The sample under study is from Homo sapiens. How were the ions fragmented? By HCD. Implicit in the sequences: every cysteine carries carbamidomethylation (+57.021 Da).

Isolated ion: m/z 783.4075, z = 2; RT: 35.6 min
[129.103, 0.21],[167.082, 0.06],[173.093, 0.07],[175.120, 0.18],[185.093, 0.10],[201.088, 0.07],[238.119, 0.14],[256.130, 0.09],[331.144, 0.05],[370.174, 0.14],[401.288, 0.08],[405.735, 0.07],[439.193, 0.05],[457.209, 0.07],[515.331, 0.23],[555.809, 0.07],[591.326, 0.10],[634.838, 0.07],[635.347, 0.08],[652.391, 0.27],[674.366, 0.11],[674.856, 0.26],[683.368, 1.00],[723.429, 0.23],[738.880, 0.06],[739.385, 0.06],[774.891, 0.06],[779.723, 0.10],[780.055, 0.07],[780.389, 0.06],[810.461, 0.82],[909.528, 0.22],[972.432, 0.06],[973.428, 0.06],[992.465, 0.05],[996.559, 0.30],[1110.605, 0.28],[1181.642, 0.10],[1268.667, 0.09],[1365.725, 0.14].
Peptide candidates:
1. AEPSANSVSAHNLLR: 0.99
Mods: none | Formula: C65H108N22O23 | Calculated mass: 1564.7958 Da | Mass error: +3.0 ppm | Backbone bonds with an ion: 12 of 14 | From protein: Spermatogenesis-associated protein 20 (SPATA20, Q8TB22) | Protein positions: 641-655 | Species: Homo sapiens
Ion assignments: internal PS-H2O (167.082) | a2 (173.093) | y1 (175.120) | internal PS (185.093) | b2 (201.088) | internal PSA-H2O (238.119) | internal PSA (256.130) | internal PSAN (370.174) | y3 (401.288) | y7^2 (405.735) | internal PSANS (457.209) | y4 (515.331) | y10^2 (555.809) | y11^2 (591.326) | y12^2 (634.838) | y5 (652.391) | y13-H2O^2 (674.366) | y13-NH3^2 (674.856) | y13^2 (683.368) | y6 (723.429) | y14-H2O^2 (738.880) | y14-H2O^2 isotope (739.385) | parent-NH3^2 (774.891) | y7 (810.461) | y8 (909.528) | y9 (996.559) | y10 (1110.605) | y11 (1181.642) | y12 (1268.667) | y13 (1365.725)